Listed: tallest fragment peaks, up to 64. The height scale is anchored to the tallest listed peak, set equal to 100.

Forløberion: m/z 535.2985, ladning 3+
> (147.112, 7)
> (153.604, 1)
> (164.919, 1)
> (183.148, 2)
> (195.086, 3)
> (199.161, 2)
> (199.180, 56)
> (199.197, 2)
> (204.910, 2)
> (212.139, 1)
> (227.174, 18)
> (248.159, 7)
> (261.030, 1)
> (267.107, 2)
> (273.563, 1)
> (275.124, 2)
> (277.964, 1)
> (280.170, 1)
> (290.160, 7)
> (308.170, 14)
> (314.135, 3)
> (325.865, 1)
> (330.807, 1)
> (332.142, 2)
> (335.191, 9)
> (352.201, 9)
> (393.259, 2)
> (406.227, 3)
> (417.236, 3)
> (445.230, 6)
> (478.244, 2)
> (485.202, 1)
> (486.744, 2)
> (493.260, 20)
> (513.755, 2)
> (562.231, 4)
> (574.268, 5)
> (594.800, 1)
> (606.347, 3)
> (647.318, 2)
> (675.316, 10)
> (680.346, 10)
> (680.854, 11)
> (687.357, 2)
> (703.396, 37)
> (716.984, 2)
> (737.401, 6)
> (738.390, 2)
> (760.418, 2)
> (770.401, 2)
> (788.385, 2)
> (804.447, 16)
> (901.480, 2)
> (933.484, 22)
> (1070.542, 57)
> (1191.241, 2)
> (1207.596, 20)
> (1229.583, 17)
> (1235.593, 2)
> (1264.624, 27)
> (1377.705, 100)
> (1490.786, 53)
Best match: LLIGHHETPLSASTK
Confidence in the match: very high, 99%
Modified residues: none; Calculated monoisotopic mass: 1602.8730 Da; Precursor mass error: +0.4 ppm; Explained intensity: 83%; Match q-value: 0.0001; Source protein: Serine/threonine-protein kinase/endoribonuclease IRE1 (ERN1, O75460); Residues: 360-374; Taxon: Homo sapiens; Termini: one end was not made by the enzyme; Residues the ladder does not order: none
Marked peaks:
y1: 147.112
int. GH: 195.086
a2: 199.180
b2: 227.174
y2: 248.159
int. HE: 267.107
int. HH: 275.124
int. IGH: 308.170
y3: 335.191
y7²⁺: 352.201
y4: 406.227
int. IGHH: 445.230
y5: 493.260
y6: 606.347
y13-H2O²⁺: 680.346
y13-H2O²⁺ iso1: 680.854
y7: 703.396
y8: 804.447
b8: 901.480
y9: 933.484
y10: 1070.542
y11: 1207.596
y12: 1264.624
y13: 1377.705
y14: 1490.786

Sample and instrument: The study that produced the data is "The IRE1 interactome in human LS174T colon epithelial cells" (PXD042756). Organism(s): Homo sapiens. Sample details: strain: LS174T; material: colon epithelial cell line. Digestion enzyme: trypsin. Data were collected on Q Exactive. Fragments with a clear isotope pattern were recalculated as singly charged ions.